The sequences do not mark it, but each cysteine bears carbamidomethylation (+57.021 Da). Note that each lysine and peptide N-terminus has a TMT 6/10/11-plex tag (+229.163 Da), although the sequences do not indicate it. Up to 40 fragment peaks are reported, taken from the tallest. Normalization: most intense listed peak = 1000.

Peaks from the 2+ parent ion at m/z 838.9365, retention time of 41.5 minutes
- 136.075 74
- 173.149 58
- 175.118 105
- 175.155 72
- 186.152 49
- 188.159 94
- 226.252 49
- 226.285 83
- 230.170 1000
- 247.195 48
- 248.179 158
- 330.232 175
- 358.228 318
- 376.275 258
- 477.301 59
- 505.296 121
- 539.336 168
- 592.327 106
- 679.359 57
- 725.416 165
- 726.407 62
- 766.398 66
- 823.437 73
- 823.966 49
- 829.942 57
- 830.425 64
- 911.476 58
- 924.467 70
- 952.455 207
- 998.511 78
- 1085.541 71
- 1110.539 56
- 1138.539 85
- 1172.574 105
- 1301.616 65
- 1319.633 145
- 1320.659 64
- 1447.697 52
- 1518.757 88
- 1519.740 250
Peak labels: 376.275 = y1 +K, 539.336 = y2 +Y, 725.416 = y3 +W, 911.476 = y5 +GE, 998.511 = y6 +S, 1085.541 = y7 +S, 1172.574 = y8 +S, 1319.633 = y9 +F, 358.228 = b1 +Q, 505.296 = b2 +F, 592.327 = b3 +S, 679.359 = b4 +S, 766.398 = b5 +S, 952.455 = b7 +GE, 1138.539 = b8 +W, 330.232 = a1, 477.301 = a2, 1110.539 = a8, 830.425 = prec-NH3(2+), 136.075 = immonium Y, 230.170 = whole tag
Candidate: QFSSSGEWYK (99%)
Monoisotopic mass: 1675.8612 Da; Neutral mass: 1675.858 Da; Order taken from the database: G6-E7

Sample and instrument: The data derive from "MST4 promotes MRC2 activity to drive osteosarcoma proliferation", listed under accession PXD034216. Sample from Homo sapiens. Recorded for this sample: strain: SaOS-2; material: osteosarcoma cells; tmt mix: MST4 overexpression and empty vector control, three replicates each. The digesting enzyme was trypsin. Recorded with HCD fragmentation (instrument: Orbitrap Fusion).